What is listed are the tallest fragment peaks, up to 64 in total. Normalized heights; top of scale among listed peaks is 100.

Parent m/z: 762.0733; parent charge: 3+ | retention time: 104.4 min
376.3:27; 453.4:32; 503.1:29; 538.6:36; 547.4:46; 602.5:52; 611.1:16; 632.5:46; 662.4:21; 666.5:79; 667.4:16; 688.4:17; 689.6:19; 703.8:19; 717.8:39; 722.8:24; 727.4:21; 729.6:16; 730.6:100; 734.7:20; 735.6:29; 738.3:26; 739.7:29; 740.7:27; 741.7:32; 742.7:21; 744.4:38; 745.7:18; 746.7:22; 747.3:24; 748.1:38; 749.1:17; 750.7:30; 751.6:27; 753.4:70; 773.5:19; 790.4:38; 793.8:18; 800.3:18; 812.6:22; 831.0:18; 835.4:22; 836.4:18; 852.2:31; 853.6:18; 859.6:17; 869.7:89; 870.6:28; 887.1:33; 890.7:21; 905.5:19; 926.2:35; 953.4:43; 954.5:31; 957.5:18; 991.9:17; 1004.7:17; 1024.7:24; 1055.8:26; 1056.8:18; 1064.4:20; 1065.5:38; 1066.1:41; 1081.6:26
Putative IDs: {"(tmt)-RPVPPEVAQQYQDIMQR": "confident"}
Molecular formula: C97[13C]4H163N28[15N]O29S | Mass error: -0.7 ppm | Matched intensity: 37% | Backbone bonds with an ion: 12 of 16 | Measured neutral mass: 2283.198 Da
Explained peaks: 869.7 b13 2+, 666.5 b10 2+, 602.5 b9 2+, 547.4 y4, 953.4 y7, 748.1 b11 2+, 790.4 y6, 538.6 b8 2+, 926.2 b14 2+, 453.4 b6 2+, 954.5 y7 iso1, 852.2 y14 2+, 503.1 b7 2+, 1081.6 y8, 1055.8 b16 2+, 662.4 y5, 905.5 b6, 991.9 b15 2+, 1004.7 b7

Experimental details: Material from Homo sapiens was analysed. Peptides were generated by digestion with trypsin. Mass spectrometer: Orbitrap Fusion. Fragmentation method: CID. Fragment masses are of low resolution, good to about 0.5 m/z.